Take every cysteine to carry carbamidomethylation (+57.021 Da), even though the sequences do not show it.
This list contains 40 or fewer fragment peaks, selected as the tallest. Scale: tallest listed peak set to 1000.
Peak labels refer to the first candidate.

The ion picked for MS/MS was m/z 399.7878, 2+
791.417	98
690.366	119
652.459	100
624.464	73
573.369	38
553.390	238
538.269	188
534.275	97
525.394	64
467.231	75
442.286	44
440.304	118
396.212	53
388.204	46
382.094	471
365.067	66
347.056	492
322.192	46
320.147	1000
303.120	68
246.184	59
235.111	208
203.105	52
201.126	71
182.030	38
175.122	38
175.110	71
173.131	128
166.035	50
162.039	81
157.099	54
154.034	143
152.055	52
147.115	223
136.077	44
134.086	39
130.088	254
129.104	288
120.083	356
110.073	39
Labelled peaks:
  147.12 y1
  246.18 y2
  440.30 b4
  553.39 b5
  652.46 b6
  129.10 y1-H2O
  130.09 y1-NH3
  525.39 a5
  624.46 a6
Peptide: RLAVIVK
Probability correct: 0.85
PTMs: none
Intensity explained: 24%
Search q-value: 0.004

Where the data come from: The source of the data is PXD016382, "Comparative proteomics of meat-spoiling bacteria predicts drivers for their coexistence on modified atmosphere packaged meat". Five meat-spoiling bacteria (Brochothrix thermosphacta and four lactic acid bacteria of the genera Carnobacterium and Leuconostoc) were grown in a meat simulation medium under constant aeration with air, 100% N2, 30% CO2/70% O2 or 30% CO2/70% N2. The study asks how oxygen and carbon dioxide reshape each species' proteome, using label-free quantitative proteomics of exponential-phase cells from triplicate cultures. The sample: material: bacterial cells; medium: meat simulation medium; time: exponential growth phase. The protease here was trypsin. Instrument: Q Exactive HF-X, HCD.